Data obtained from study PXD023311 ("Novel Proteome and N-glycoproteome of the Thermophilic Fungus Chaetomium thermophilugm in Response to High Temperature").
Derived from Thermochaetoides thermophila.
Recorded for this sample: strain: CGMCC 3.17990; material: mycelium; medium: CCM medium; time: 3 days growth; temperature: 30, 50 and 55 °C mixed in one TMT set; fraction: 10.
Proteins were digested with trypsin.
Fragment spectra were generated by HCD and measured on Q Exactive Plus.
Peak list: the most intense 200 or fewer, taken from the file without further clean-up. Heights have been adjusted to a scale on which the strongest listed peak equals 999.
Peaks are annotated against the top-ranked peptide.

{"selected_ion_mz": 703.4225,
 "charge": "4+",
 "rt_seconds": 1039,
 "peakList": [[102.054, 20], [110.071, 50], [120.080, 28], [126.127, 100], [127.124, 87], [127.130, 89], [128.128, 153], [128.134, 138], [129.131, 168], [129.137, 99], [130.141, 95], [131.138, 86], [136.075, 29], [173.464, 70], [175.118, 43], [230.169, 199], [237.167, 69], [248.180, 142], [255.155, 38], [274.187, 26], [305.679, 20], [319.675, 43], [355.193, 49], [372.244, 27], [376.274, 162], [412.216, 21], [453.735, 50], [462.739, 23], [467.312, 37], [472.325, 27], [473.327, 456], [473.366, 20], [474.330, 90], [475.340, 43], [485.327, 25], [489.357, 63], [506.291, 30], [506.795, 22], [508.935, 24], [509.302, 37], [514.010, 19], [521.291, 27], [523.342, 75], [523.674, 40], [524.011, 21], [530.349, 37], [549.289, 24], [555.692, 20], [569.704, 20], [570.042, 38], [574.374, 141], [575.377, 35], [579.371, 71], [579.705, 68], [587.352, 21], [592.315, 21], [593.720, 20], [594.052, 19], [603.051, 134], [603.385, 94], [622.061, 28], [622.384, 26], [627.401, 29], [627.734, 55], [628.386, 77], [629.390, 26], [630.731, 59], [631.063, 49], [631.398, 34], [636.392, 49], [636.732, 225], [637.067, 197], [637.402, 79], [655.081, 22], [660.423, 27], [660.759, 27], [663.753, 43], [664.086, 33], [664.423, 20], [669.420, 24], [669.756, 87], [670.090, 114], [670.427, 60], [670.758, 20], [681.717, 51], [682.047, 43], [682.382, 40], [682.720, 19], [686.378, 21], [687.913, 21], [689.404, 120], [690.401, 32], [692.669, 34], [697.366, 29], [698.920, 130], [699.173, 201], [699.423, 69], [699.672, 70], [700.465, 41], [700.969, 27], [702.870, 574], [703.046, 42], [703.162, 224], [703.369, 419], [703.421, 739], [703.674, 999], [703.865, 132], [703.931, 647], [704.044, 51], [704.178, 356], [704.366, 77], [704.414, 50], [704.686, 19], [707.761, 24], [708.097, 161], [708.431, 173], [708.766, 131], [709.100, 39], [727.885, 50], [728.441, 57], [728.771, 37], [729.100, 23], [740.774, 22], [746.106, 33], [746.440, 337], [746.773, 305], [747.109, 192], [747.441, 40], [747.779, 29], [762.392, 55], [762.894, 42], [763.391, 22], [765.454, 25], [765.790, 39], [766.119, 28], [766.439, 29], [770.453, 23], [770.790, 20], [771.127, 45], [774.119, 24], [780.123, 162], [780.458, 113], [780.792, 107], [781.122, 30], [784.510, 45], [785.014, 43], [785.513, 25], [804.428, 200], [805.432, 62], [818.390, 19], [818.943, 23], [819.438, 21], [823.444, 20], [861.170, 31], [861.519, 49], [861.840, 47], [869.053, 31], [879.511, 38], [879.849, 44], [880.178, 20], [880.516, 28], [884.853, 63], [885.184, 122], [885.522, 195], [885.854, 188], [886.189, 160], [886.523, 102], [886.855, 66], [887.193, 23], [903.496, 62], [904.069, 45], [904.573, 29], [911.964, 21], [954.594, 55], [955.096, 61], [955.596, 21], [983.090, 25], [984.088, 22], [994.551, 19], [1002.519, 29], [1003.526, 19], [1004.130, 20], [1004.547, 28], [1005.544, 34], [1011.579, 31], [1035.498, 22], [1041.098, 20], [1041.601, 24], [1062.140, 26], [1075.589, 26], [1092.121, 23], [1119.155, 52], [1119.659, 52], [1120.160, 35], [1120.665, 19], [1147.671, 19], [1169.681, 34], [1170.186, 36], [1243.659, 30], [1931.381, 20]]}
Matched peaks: 376.27: y1; 473.33: y2; 237.17: y2(2+); 574.37: y3; 689.40: y4; 804.43: y5; 903.50: y6; 1004.55: y7; 1075.59: y8; 1243.66: y10; 700.47: b6(2+); 467.31: b6(3+); 784.51: b8(2+); 523.34: b8(3+); 555.69: b9(3+); 579.37: b10(3+); 904.07: b11(2+); 603.05: b11(3+); 954.59: b12(2+); 636.73: b12(3+); 1004.13: b13(2+); 669.76: b13(3+); 708.10: b14(3+); 1119.16: b15(2+); 746.44: b15(3+); 1169.68: b16(2+); 780.12: b16(3+); 698.92: precursor-H2O(4+); 699.17: precursor-NH3(4+); 703.42: precursor(4+); 230.17: intact tag; 126.13: reporter ion; 127.12: reporter ion; 127.13: reporter ion; 128.13: reporter ion; 128.13: reporter ion; 129.13: reporter ion; 129.14: reporter ion; 130.14: reporter ion; 131.14: reporter ion; 474.33: y2 M+1; 523.67: b8(3+) M+1; 524.01: b8(3+) M+2; 575.38: y3 M+1; 579.71: b10(3+) M+1; 603.39: b11(3+) M+1; 637.07: b12(3+) M+1; 637.40: b12(3+) M+2; 670.09: b13(3+) M+1; 670.43: b13(3+) M+2; 670.76: b13(3+) M+3; 690.40: y4 M+1; 699.42: precursor-NH3(4+) M+1; 699.67: precursor-NH3(4+) M+2; 700.97: b6(2+) M+1; 703.67: precursor(4+) M+1; 703.93: precursor(4+) M+2; 704.18: precursor(4+) M+3; 708.43: b14(3+) M+1; 708.77: b14(3+) M+2; 709.10: b14(3+) M+3; 746.77: b15(3+) M+1; 747.11: b15(3+) M+2; 747.44: b15(3+) M+3; 780.46: b16(3+) M+1; 780.79: b16(3+) M+2; 781.12: b16(3+) M+3; 785.01: b8(2+) M+1; 785.51: b8(2+) M+2; 805.43: y5 M+1; 904.57: b11(2+) M+1; 955.10: b12(2+) M+1; 955.60: b12(2+) M+2; 1005.54: y7 M+1; 1119.66: b15(2+) M+1; 1120.16: b15(2+) M+2; 1120.67: b15(2+) M+3; 1170.19: b16(2+) M+1
Proposed peptide: (tmt)-GILD(cam)K(tmt)K(tmt)PAPAATVDDTPK(tmt) (65%); none of these (35%)
Observed mass: 2809.661 Da